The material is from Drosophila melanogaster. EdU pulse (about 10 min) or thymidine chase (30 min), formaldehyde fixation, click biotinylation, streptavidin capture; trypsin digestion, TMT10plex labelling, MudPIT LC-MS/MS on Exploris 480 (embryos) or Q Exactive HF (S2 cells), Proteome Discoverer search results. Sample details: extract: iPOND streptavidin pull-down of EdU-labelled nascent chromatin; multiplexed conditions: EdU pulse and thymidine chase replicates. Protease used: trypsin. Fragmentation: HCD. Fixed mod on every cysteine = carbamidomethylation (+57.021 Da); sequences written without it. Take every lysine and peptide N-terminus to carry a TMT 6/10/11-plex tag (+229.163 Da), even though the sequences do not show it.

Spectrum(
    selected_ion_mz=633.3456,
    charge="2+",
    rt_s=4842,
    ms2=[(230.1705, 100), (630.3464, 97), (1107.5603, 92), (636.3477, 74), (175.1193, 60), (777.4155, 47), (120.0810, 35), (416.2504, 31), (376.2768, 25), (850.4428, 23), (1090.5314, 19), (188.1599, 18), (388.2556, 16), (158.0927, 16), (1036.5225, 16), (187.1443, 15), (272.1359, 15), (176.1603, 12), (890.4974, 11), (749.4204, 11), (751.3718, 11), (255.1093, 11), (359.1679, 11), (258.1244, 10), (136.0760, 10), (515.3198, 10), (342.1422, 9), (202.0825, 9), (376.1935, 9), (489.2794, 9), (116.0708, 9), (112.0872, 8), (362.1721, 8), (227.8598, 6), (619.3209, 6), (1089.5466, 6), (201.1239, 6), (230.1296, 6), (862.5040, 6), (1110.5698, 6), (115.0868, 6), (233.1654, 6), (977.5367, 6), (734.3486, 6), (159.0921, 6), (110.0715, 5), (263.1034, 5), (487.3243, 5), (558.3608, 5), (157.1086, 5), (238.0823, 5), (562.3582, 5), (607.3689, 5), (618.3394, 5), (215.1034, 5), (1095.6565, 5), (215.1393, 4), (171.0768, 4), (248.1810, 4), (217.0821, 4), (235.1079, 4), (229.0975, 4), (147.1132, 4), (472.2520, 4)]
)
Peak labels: {"175.1193": "y1+ +R", "376.1935": "y3+ +SN", "489.2794": "y4+ +L", "636.3477": "y5+ +F", "751.3718": "y6+ +D", "850.4428": "y7+ +V", "416.2504": "b1+ +W", "515.3198": "b2+ +V", "630.3464": "b3+ +D", "777.4155": "b4+ +F", "890.4974": "b5+ +L", "977.5367": "b6+ +S", "157.1086": "y1-H2O+", "158.0927": "y1-NH3+", "272.1359": "y2-NH3+", "359.1679": "y3-NH3+", "472.2520": "y4-NH3+", "618.3394": "y5-H2O+", "619.3209": "y5-NH3+", "734.3486": "y6-NH3+", "388.2556": "a1+", "487.3243": "a2+", "749.4204": "a4+", "862.5040": "a5+", "201.1239": "int(LS)", "202.0825": "int(SN)", "215.1034": "int(VD)", "235.1079": "int(DF-CO)", "263.1034": "int(DF)", "362.1721": "int(VDF)", "112.0872": "R-NH3 immonium", "120.0810": "F immonium", "159.0921": "W immonium", "230.1705": "intact tag"}
Candidate peptides: {"WVDFLSNR": "firm"}
Chemical formula: C56[13C]4H89N14[15N]O15; Explained intensity: 67%; Bonds covered: 7 of 7; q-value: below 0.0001; Source protein: Cysteine desulfurase, mitochondrial (Nfs1, Q9VKD3); Location: 326-333; Observed mass: 1264.677 Da